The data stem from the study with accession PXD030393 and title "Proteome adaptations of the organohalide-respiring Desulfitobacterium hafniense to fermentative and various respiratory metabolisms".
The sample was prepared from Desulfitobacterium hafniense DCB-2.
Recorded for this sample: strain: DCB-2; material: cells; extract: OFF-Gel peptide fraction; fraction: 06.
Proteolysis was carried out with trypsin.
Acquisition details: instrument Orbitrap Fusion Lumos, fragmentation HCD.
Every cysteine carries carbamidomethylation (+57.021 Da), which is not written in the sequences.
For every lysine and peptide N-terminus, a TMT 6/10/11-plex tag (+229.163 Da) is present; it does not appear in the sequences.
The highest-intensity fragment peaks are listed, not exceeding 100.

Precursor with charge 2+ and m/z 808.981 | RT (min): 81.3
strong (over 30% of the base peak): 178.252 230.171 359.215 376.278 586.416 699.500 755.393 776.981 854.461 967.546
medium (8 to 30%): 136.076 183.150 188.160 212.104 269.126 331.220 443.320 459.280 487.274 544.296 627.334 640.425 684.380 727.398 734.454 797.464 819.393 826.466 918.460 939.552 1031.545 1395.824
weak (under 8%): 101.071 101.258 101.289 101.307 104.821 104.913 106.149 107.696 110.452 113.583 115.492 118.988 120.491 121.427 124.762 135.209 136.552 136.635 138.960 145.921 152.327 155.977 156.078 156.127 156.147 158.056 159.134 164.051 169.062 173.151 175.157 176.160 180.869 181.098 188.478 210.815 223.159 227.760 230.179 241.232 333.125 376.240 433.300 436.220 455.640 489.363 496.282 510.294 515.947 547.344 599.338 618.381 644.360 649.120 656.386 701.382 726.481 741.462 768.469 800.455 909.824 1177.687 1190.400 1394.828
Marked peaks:
ion	m/z
y_1 +K	376.28
y_2 +I	489.36
y_3 +P	586.42
y_4 +L	699.50
b_1 +E	359.22
b_2 +Q	487.27
b_3 +G	544.30
b_5 +M[Oxidation]Q	819.39
b_6 +V	918.46
b_7 +L	1031.55
b_4-CH4SO	627.33
b_5-CH4SO	755.39
b_6-CH4SO	854.46
b_7-CH4SO	967.55
b_9-CH4SO	1177.69
a_1	331.22
a_2	459.28
parent-CH4SO²⁺	776.98
QGM[Oxidation] internal	333.13
immonium Q	101.07
intact tag	230.17
Match: EQGM[Oxidation]QVLPIK
Confidence: firm
Not ruled out: nothing close
Modified residues: oxidation on M4; Chemical formula: C66[13C]8H127N15[15N]2O20S; Explained intensity: 58%; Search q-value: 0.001; Organism: Desulfitobacterium hafniense; Precursor neutral mass: 1615.947 Da